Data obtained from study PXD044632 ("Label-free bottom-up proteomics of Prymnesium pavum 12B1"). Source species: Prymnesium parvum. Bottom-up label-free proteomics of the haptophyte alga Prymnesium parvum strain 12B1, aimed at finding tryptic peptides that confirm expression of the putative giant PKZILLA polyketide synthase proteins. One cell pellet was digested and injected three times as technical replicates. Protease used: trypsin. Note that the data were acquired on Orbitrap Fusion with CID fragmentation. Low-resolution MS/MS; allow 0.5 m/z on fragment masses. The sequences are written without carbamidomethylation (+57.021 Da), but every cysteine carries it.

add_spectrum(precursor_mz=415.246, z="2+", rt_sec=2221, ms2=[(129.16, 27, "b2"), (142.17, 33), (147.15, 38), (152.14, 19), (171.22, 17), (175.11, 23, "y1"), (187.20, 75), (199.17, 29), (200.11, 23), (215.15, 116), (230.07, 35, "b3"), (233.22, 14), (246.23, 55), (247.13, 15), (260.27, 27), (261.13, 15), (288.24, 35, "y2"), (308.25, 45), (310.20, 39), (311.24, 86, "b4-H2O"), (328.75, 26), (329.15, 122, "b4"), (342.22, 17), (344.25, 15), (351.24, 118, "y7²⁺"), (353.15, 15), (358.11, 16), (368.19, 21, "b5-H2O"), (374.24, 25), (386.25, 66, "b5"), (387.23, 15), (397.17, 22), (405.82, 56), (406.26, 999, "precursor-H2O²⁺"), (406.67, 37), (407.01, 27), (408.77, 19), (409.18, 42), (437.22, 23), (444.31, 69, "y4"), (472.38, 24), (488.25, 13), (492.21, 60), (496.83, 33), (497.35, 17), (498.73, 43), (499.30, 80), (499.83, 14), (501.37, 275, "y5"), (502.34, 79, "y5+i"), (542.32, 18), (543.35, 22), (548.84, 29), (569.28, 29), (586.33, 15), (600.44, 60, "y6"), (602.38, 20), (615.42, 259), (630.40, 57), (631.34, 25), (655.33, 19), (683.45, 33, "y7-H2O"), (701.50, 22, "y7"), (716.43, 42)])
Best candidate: GATVGGVLR (confidence 0.99)
Modified residues: none | Elemental formula: C35H64N12O11 | Explained intensity: 54% | Bonds covered: 6 of 8 | Protein's organism: Prymnesium parvum | Order taken from the database: G1-A2, G6-V7